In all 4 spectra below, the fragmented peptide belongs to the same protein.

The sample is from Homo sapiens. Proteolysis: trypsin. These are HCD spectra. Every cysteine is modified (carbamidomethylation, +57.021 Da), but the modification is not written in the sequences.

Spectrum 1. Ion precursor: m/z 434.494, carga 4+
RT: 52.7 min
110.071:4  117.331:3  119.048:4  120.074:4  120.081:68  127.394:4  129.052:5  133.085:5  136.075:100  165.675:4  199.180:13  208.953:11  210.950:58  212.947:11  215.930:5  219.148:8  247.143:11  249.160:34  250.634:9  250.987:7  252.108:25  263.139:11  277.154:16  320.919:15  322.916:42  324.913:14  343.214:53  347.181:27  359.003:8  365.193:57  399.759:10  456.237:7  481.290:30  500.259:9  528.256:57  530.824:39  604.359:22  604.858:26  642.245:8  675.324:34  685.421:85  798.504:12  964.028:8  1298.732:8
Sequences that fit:
* HNLYFVYLPAKLEK	confident, 99%
Marked peaks: 685.421 [y6]; 343.214 [y6^2]; 798.504 [y7]; 399.759 [y7^2]; 481.290 [y8^2]; 530.824 [y9^2]; 604.359 [y10^2]; 252.108 [b2]; 365.193 [b3]; 528.256 [b4]; 675.324 [b5]; 347.181 [b3-H2O]; 500.259 [a4]; 219.148 [int(FV-CO)]; 247.143 [int(FV)]; 249.160 [int(LY-CO)]; 263.139 [int(VY)]; 277.154 [int(LY)]; 110.071 [imm. H]; 120.081 [imm. F]; 136.075 [imm. Y]; 604.858 [y10^2+i]

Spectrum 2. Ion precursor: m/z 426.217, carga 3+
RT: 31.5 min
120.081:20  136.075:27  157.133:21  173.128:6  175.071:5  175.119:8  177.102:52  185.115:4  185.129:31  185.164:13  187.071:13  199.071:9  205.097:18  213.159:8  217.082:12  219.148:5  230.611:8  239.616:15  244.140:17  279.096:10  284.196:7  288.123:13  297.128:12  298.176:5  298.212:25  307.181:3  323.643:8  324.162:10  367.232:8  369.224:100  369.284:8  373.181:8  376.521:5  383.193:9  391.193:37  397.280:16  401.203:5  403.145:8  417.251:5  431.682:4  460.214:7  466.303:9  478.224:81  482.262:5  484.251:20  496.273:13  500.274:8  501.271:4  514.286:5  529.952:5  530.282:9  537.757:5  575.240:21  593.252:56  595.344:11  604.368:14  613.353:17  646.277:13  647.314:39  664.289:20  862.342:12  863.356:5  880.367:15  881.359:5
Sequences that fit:
* IALVSEADSESR	confident, 99%
Marked peaks: 175.119 [y1]; 391.193 [y3]; 478.224 [y4]; 239.616 [y4^2]; 593.252 [y5]; 297.128 [y5^2]; 664.289 [y6]; 880.367 [y8]; 185.129 [b2]; 298.212 [b3]; 397.280 [b4]; 613.353 [b6]; 244.140 [y2-H2O]; 373.181 [y3-H2O]; 460.214 [y4-H2O]; 230.611 [y4-H2O^2]; 575.240 [y5-H2O]; 288.123 [y5-H2O^2]; 646.277 [y6-H2O]; 323.643 [y6-H2O^2]; 431.682 [y8-H2O^2]; 537.757 [y10-H2O^2]; 466.303 [b5-H2O]; 595.344 [b6-H2O]; 157.133 [a2]; 369.284 [a4]; 185.164 [int(LV-CO)]; 187.071 [int(AD)]; 199.071 [int(SE-H2O)]; 213.159 [int(LV)]; 217.082 [int(SE)]; 284.196 [int(ALV)]; 403.145 [int(SEAD)]

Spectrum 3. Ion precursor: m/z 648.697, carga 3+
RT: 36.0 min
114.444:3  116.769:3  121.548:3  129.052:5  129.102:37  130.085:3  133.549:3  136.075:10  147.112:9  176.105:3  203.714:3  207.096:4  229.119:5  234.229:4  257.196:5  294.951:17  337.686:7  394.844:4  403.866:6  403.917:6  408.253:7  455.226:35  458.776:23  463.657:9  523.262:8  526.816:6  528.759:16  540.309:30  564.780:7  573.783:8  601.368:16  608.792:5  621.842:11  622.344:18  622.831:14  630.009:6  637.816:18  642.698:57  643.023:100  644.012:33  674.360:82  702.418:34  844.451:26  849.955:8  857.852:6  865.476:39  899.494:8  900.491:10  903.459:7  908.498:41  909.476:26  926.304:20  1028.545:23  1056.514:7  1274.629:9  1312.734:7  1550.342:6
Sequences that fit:
* KKTEKSLTYYTNLQVK	confident, 99%
Marked peaks: 147.112 [y1]; 601.368 [y5]; 865.476 [y7]; 1028.545 [y8]; 844.451 [y14^2]; 908.498 [y15^2]; 257.196 [b2]; 129.102 [b2^2]; 702.418 [b6]; 408.253 [b7^2]; 458.776 [b8^2]; 540.309 [b9^2]; 621.842 [b10^2]; 849.955 [b14^2]; 899.494 [b15^2]; 130.085 [y1-NH3]; 642.698 [p-H2O^3]; 643.023 [p-NH3^3]; 136.075 [imm. Y]

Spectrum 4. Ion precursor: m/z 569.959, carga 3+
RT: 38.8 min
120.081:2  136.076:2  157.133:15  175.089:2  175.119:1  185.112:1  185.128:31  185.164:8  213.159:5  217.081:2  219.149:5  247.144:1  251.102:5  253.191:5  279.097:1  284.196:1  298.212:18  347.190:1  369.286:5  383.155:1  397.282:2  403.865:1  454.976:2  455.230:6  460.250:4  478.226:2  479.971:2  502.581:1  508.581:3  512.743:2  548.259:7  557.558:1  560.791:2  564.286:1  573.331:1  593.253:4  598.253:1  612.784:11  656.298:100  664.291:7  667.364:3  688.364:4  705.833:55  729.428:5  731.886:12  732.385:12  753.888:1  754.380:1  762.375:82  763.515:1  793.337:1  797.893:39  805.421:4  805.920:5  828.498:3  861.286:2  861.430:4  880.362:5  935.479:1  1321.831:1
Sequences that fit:
* IALVSEADSESRFQR	confident, 99%
Marked peaks: 175.119 [y1]; 347.190 [y5^2]; 455.230 [y7^2]; 512.743 [y8^2]; 548.259 [y9^2]; 612.784 [y10^2]; 656.298 [y11^2]; 705.833 [y12^2]; 762.375 [y13^2]; 797.893 [y14^2]; 185.128 [b2]; 298.212 [b3]; 397.282 [b4]; 157.133 [a2]; 369.286 [a4]; 564.286 [p-NH3^3]; 185.164 [int(LV-CO)]; 213.159 [int(LV)]; 217.081 [int(SE)]; 284.196 [int(ALV)]; 120.081 [imm. F]

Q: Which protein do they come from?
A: Mechanosensitive cation channel TMEM63A (TMEM63A, O94886).

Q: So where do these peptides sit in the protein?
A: IALVSEADSESR (81-92), IALVSEADSESRFQR (81-95), KKTEKSLTYYTNLQVK (277-292), HNLYFVYLPAKLEK (648-661).

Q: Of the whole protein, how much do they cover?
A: 45 of 807 amino acid residues (6%).